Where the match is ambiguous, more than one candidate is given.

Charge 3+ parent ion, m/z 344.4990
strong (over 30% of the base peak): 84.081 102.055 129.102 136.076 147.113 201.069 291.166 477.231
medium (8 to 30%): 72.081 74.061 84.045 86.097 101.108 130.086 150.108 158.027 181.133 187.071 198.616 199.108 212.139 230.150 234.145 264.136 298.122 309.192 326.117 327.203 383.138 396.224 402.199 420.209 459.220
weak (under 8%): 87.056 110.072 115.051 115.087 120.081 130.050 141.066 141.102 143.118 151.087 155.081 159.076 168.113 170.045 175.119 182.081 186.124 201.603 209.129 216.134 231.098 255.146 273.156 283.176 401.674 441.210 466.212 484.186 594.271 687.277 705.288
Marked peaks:
m/z 147.113: y(1)
m/z 74.061: y(1)^2+
m/z 234.145: y(2)
m/z 291.166: y(3)
m/z 420.209: y(4)
m/z 477.231: y(5)
m/z 705.288: y(6)
m/z 401.674: y(7)^2+
m/z 230.150: b(2)
m/z 327.203: b(3)
m/z 129.102: y(1)-H2O
m/z 130.086: y(1)-NH3
m/z 216.134: y(2)-H2O
m/z 273.156: y(3)-H2O
m/z 402.199: y(4)-H2O
m/z 201.603: y(4)-H2O^2+
m/z 459.220: y(5)-H2O
m/z 687.277: y(6)-H2O
m/z 212.139: b(2)-H2O
m/z 309.192: b(3)-H2O
m/z 594.271: b(5)-H2O
m/z 101.108: a(1)
m/z 383.138: internal PC[Nethylmaleimide]G
m/z 484.186: internal TPC[Nethylmaleimide]G
m/z 84.045: Imm-E-H2O
m/z 84.081: Imm-K-NH3
m/z 102.055: Imm-E
ID: KTPC[Nethylmaleimide]GEGSK (confident, 99%)
Theoretical neutral mass: 1030.4753 Da
Error: -0.2 ppm
Share of listed intensity explained: 59%
Cleavages seen: 7 of 8
Organism: Caenorhabditis elegans
Observed mass: 1030.475 Da
Order not shown by the fragments: K1-T2

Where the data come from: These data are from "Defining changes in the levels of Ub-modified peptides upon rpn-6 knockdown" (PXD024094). This sample is of Caenorhabditis elegans origin. Sample details: material: whole worms; genotype: wild type; time: day 5 of adulthood; extract: diGly (K-ε-GG) peptide enrichment; treatment: vector RNAi (control). For digestion, trypsin was used. The instrument was Q Exactive HF, and the fragmentation method was HCD.